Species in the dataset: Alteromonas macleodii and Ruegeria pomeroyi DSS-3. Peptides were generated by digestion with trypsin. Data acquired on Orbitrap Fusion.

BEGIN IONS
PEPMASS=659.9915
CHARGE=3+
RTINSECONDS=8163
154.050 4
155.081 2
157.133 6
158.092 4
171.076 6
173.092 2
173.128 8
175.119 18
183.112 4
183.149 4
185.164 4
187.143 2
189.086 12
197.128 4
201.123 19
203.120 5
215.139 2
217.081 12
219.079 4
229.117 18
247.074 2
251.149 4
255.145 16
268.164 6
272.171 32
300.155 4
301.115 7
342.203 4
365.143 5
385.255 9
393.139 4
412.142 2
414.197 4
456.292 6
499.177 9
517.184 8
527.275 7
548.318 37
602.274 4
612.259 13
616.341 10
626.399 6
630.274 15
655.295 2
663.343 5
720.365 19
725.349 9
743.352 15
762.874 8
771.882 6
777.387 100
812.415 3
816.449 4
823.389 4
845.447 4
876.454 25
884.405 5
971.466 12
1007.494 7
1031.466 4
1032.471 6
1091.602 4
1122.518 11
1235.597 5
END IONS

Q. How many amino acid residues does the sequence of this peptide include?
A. A total of 19 residues.

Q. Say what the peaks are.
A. y1 at 175.119, y2 at 272.171, y3 at 385.255, y4 at 548.318, y5 at 663.343, y6 at 720.365, y7 at 777.387, y8 at 876.454, y9 at 1007.494, y10 at 1122.518, y11 at 1235.597, b2 at 217.081, b6 at 517.184, b7 at 630.274, b8 at 743.352, b10 at 971.466, y1-NH3 at 158.092, y2-NH3 at 255.145, b6-H2O at 499.177, b7-H2O at 612.259, b8-H2O at 725.349, a2 at 189.086, a7 at 602.274, internal DL-CO at 201.123, internal DM-CO at 219.079, internal DL at 229.117, internal DM at 247.074, internal ADL at 300.155, internal GGAD at 301.115, internal DLI at 342.203, internal GGDY at 393.139

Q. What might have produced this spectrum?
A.
1. SEGGADLILDMVGGDYIPR (0.99)